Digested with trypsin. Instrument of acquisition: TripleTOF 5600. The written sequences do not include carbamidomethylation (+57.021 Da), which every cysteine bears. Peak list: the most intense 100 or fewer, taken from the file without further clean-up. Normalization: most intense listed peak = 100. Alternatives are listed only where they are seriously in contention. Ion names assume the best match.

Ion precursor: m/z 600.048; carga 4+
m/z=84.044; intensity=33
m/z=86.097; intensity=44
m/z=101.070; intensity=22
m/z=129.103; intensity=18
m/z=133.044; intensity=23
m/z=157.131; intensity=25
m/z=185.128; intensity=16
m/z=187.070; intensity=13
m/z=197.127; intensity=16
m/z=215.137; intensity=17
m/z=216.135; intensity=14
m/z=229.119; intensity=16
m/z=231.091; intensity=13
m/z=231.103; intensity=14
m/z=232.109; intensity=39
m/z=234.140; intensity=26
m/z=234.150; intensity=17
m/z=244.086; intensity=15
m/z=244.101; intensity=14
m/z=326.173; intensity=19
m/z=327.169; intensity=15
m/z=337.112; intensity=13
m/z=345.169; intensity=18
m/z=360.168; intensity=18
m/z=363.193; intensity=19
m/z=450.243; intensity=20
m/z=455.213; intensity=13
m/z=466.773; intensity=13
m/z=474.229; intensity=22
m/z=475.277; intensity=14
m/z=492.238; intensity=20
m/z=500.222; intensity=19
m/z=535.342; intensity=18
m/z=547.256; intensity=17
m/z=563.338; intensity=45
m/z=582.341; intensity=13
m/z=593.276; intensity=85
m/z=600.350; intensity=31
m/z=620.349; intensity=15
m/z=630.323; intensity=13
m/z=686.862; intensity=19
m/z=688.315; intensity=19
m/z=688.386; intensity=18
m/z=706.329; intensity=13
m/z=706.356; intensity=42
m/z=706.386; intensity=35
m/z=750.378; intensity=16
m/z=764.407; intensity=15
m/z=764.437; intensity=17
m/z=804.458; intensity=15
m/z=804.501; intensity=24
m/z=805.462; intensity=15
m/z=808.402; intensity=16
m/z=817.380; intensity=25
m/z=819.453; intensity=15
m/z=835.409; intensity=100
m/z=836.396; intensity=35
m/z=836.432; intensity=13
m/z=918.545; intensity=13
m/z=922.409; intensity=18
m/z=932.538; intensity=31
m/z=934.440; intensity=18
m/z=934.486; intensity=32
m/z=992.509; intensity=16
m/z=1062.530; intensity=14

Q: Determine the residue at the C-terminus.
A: Lysine, K.

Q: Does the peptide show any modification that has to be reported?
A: No modifications to list.

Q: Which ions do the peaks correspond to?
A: 84.044 E-18 immonium; 86.097 L/I immonium; 101.070 Q immonium; 129.103 y1-18; 133.044 C(cam) immonium; 157.131 a2; 185.128 b2; 216.135 y2-18; 234.150 y2; 345.169 y6-17^2; 363.193 y3; 466.773 b8^2; 474.229 y4-18; 492.238 y4; 535.342 a5; 563.338 b5; 593.276 y5; 706.356 y6; 804.458 b7; 805.462 b7 isotope; 817.380 y7-18; 835.409 y7; 932.538 b8; 934.486 y8

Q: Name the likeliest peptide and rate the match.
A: LAQIHIQQQDQCVEITEESK - 0.99

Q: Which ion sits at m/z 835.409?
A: The peak at m/z 835.409 is assigned to y7, which represents the last 7 residues (EITEESK), charge 1+.

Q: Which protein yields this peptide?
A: Dynactin subunit 3 (DCTN3, O75935), residues 129 to 148.

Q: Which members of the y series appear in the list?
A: y2, y3, y4, y5, y6, y7 and y8.

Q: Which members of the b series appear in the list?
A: b2, b5, b7 and b8.